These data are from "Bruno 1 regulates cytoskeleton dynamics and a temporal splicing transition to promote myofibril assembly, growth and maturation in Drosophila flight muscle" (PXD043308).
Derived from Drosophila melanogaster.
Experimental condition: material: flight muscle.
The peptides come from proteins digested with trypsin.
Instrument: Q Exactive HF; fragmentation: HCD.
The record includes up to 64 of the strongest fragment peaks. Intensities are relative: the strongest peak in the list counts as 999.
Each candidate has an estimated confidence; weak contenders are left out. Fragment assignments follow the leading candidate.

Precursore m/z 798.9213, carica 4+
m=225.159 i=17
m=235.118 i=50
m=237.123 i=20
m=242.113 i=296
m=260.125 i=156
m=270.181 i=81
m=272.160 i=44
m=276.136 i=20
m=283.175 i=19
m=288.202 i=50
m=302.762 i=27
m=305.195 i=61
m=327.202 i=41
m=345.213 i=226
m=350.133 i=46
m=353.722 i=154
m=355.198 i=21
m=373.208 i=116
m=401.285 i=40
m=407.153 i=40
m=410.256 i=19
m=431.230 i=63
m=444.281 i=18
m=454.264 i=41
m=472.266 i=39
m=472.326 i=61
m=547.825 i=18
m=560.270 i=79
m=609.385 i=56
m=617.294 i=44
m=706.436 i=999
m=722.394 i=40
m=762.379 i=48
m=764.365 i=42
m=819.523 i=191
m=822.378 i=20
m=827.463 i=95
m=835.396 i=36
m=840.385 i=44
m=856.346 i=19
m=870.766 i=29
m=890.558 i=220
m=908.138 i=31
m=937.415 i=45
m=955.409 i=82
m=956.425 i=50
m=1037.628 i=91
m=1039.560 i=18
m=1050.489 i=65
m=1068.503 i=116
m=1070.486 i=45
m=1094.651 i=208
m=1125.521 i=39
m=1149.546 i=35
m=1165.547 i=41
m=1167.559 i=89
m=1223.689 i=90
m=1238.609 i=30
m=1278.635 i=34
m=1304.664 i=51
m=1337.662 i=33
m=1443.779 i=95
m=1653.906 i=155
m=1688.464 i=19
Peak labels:
y2 +LR: 288.20
y3 +I: 401.29
y4 +A: 472.33
y5 +H: 609.39
y5++: 305.20
y6 +P: 706.44
y6++: 353.72
y7 +L: 819.52
y8 +A: 890.56
y9 +F: 1037.63
y10 +G: 1094.65
y10++: 547.83
y12 +YE(cam): 1443.78
y12++: 722.39
y14 +PI: 1653.91
y14++: 827.46
y18++: 1039.56
y24++: 1304.66
b3 +TTG: 260.13
b4 +I: 373.21
y6-NH3++: 345.21
b3-H2O: 242.11
b4-H2O: 355.20
b5-H2O: 454.26
internal-PH: 235.12
internal-GIV: 270.18
internal-TGI: 272.16
internal-GFA: 276.14
internal-YE(cam): 350.13
internal-YE(cam)G: 407.15
internal-PIYE(cam): 560.27
internal-PIYE(cam)G: 617.29
internal-PIYE(cam)GF: 764.37
First choice: TTGIVLDSGDGVSHTVPIYE(cam)GFALPHAILR - 0.50